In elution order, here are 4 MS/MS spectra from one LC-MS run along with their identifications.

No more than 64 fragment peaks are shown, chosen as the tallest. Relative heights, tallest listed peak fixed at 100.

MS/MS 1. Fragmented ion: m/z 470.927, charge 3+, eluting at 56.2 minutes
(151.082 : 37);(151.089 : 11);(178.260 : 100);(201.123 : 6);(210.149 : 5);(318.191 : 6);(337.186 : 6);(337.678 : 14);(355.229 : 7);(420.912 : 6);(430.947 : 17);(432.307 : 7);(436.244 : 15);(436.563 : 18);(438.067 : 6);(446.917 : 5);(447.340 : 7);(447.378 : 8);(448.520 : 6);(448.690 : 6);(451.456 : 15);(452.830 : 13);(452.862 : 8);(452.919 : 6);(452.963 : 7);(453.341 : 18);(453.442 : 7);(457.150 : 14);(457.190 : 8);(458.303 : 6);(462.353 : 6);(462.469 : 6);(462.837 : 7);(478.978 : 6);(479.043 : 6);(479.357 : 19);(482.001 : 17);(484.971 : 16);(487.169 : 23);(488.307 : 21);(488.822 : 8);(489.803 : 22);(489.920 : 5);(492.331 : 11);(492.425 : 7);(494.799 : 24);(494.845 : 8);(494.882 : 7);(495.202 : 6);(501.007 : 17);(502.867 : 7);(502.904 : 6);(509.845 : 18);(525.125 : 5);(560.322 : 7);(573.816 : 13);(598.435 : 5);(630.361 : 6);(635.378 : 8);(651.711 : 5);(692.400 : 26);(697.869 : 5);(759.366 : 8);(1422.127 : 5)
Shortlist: {"QYAKDIGFIKLD": "fairly confident, 90%"}
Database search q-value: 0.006
Fragment annotation:
318.191	y5++
488.307	y4
560.322	y10++
573.816	b10-H2O++
630.361	b11-H2O++
635.378	y5
692.400	y6
759.366	b7-NH3

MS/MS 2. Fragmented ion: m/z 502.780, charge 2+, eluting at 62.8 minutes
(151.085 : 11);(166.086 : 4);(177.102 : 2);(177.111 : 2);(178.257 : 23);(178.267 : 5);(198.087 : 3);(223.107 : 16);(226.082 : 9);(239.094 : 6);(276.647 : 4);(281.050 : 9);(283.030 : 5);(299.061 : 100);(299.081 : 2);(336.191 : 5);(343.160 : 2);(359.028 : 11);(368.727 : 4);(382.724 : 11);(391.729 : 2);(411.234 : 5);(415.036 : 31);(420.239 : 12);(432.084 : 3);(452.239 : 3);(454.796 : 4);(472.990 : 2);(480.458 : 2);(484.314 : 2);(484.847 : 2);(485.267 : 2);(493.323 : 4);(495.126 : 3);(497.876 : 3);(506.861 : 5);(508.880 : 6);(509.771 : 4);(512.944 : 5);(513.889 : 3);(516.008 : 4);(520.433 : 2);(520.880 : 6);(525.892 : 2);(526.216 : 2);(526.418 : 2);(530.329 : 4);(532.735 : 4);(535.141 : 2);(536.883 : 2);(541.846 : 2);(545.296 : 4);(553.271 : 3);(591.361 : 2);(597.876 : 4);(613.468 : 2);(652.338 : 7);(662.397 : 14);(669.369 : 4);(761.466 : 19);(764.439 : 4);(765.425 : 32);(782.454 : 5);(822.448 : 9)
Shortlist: {"QDVARVLGF": "fairly confident, 95%"}
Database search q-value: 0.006
Fragment annotation:
166.086	y1
223.107	y2
226.082	b2-H2O
276.647	b5-H2O++
336.191	y3
343.160	b3
382.724	b7-H2O++
391.729	b7++
411.234	b8-H2O++
420.239	b8++
553.271	b5-NH3
591.361	y5
652.338	b6-NH3
662.397	y6
669.369	b6
761.466	y7
764.439	b7-H2O
765.425	b7-NH3
782.454	b7
822.448	b8-NH3

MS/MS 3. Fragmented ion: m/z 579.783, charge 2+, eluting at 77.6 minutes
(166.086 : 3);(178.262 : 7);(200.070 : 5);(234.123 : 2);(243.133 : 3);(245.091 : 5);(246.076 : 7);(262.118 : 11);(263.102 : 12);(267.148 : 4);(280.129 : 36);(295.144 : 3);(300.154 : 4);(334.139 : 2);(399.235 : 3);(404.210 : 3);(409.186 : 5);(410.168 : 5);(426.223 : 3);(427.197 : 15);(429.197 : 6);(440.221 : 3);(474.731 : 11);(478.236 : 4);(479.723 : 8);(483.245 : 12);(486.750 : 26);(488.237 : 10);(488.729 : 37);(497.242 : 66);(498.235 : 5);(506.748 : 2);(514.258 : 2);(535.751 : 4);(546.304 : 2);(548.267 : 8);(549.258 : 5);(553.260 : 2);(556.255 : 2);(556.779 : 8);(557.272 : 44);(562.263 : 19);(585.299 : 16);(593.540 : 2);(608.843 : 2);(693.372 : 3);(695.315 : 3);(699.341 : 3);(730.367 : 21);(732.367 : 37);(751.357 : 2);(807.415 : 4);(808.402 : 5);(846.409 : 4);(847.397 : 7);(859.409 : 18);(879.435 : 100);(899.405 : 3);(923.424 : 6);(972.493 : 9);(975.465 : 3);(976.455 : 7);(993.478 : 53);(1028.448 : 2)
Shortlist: {"ADLERFFNF": "fairly confident, 95%"}
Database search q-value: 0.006
Fragment annotation:
166.086	y1
243.133	LE internal
262.118	y2-H2O
263.102	y2-NH3
267.148	FF-CO internal
280.129	y2
295.144	FF internal
300.154	b3
399.235	LER internal
409.186	y3-H2O
410.168	y3-NH3
427.197	y3
429.197	b4
440.221	b7++
478.236	y7-NH3++
486.750	y7++
488.237	b8-H2O++
488.729	b8-NH3++
497.242	b8++
514.258	DLER internal
535.751	y8-NH3++
546.304	LERF internal
556.255	y4-H2O
585.299	b5
730.367	y5
732.367	b6
859.409	y6
879.435	b7
972.493	y7
975.465	b8-H2O
976.455	b8-NH3
993.478	b8

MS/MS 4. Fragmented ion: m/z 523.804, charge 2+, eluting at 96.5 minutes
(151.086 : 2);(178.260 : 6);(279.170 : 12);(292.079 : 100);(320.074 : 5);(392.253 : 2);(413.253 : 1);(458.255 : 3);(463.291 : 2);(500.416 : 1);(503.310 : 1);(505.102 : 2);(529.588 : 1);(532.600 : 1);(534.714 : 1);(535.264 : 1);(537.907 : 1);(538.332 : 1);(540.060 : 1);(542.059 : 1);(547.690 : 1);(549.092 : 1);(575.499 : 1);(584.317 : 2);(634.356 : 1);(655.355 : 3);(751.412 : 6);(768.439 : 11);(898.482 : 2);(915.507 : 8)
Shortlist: {"LLWGNAIFL": "fairly confident, 95%"}
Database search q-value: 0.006
Fragment annotation:
279.170	y2
392.253	y3
413.253	b3
463.291	y4
584.317	b5
634.356	y6
655.355	b6
751.412	b7-NH3
768.439	b7
898.482	b8-NH3
915.507	b8

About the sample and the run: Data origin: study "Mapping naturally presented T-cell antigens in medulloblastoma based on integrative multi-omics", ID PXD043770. The biological material was derived from Homo sapiens. Immunopeptidomics atlas of medulloblastoma: HLA class I and class II peptides were immunoprecipitated from tumors of patients and sequenced by LC-MS/MS to find tumor-associated antigens, compared against a benign immunopeptidome database and integrated with transcriptomic and epigenetic data. Each tumor gives HLA class I and, for some, class II eluates, often with repeated injections. Experimental condition: material: brain tumor tissue; clinical group: medulloblastoma; extract: HLA class I immunoprecipitation (W6/32). Note that the peptides were measured with no protease digestion. Acquisition details: instrument Orbitrap Fusion Lumos, fragmentation CID.